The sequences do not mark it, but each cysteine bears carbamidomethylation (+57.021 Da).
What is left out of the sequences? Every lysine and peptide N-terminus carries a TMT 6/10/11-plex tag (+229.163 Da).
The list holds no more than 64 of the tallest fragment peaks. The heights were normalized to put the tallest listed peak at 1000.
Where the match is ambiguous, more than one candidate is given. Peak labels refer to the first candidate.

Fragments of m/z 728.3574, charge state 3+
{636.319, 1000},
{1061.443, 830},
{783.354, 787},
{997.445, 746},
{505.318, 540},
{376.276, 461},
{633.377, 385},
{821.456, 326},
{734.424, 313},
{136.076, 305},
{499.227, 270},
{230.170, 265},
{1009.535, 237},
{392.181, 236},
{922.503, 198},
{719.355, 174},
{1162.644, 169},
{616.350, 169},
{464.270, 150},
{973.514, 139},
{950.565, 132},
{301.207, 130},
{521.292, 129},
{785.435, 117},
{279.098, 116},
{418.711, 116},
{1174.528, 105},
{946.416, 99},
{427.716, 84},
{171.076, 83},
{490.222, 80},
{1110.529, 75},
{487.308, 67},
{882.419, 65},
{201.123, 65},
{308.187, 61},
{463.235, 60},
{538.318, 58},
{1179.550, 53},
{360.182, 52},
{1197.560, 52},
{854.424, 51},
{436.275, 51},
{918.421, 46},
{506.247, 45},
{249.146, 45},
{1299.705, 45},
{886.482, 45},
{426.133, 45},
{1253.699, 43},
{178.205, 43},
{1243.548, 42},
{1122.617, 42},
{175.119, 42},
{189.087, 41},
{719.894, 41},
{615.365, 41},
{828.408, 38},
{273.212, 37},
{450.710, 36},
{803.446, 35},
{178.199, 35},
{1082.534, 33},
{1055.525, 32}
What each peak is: 376.276 (y1 +K), 505.318 (y2 +E), 633.377 (y3 +Q), 734.424 (y4 +T), 821.456 (y5 +S), 922.503 (y6 +T), 1009.535 (y7 +S), 1122.617 (y8 +L), 301.207 (b1 +A), 464.270 (b2 +Y), 521.292 (b3 +G), 636.319 (b4 +D), 783.354 (b5 +M[+15.9949]), 946.416 (b6 +Y), 1061.443 (b7 +D), 1174.528 (b8 +L), 487.308 (y2-H2O), 615.365 (y3-H2O), 616.350 (y3-NH3), 308.187 (y3-H2O²⁺), 803.446 (y5-H2O), 719.355 (b5-CH4SO), 882.419 (b6-CH4SO), 997.445 (b7-CH4SO), 1110.529 (b8-CH4SO), 1197.560 (b9-CH4SO), 1243.548 (b9-H2O), 273.212 (a1), 436.275 (a2), 918.421 (a6), 171.076 (internal ST-H2O), 189.087 (internal ST), 201.123 (internal LS), 279.098 (internal YD), 392.181 (internal YDL), 426.133 (internal DM[+15.9949]Y), 136.076 (imm. Y), 230.170 (intact tag)
Match: AYGDM[+15.9949]YDLSTSTQEK [secure, 99%]
Molecular formula: C88[13C]8H149N19[15N]2O34S
Monoisotopic mass: 2182.0506 Da
Precursor mass error: -0.1 ppm
Share of listed intensity explained: 82%
Protein: Regulator of microtubule dynamics protein 2 (Rmdn2, Q8BSE0)
Residues: 223-237
Species: Mus musculus

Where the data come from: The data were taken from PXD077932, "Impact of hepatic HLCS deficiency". The sample under study is from Mus musculus. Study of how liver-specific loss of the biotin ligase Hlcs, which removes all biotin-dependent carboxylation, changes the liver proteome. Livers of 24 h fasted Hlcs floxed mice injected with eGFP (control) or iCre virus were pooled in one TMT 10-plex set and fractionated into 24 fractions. Recorded for this sample: run type: fraction series; material: liver; genotype: Hlcs floxed; time: 24 h fasted; tmt mix: eGFP-injected control and iCre-injected Hlcs liver knockout; fraction: 17. The digestion used trypsin. MS2 spectra: HCD, acquired on Orbitrap Fusion Lumos.